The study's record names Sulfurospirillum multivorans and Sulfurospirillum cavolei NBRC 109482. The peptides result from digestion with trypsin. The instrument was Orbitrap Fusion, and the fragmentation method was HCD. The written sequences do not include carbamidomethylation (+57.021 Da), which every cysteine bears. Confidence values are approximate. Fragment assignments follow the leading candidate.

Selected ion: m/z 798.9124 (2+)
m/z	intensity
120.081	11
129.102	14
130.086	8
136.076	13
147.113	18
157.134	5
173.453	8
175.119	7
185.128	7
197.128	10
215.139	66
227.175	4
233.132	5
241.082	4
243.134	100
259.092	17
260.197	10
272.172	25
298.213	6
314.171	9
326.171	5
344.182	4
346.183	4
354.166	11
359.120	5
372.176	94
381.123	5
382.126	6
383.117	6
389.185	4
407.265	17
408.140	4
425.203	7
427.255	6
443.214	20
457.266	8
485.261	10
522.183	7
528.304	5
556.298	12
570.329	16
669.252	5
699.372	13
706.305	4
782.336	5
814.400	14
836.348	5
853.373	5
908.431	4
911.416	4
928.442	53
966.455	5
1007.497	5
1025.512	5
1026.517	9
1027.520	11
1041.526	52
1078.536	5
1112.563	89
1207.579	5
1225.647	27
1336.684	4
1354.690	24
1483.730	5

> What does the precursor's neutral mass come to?
1595.810 Da [(m/z − 1.00728) × 2].

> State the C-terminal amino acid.
The residue is lysine (K).

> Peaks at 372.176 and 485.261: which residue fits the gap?
Gap: 113.085 | Match: leucine or isoleucine (L/I) | Residue mass: 113.084

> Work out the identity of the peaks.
{"y1": 147.113, "y2": 260.197, "y3": 407.265, "y4": 570.329, "y5": 699.372, "y6": 814.400, "y7": 928.442, "y8": 1041.526, "y9": 1112.563, "y10": 1225.647, "y11": 1354.690, "y12": 1483.730, "b2": 243.134, "b3": 372.176, "b4": 485.261, "b5": 556.298, "y1-18": 129.102, "y1-17": 130.086, "y7-17": 911.416, "y11-18": 1336.684, "b3-18": 354.166, "a2": 215.139, "a3": 344.182, "a4": 457.266, "a5": 528.304, "internal IA-28": 157.134, "internal IA": 185.128, "internal EE-18": 241.082, "internal EE": 259.092, "internal IAL": 298.213, "internal EIA": 314.171, "internal NDE": 359.120, "internal DEY": 408.140, "internal EIAL": 427.255, "internal EEIA": 443.214, "internal NDEY": 522.183, "Imm-F": 120.081, "Imm-Y": 136.076}

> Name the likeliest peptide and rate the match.
IEEIALNDEYFIK, very high

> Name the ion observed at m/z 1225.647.
Ion y10 is the peak at m/z 1225.647: the last 10 residues (IALNDEYFIK), charge 1+.

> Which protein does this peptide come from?
Citrate synthase (cisY, A0AA86DZI5, Sulfurospirillum multivorans), residues 345 to 357.

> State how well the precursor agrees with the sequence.
Expected m/z 798.9114; deviation +1.2 ppm.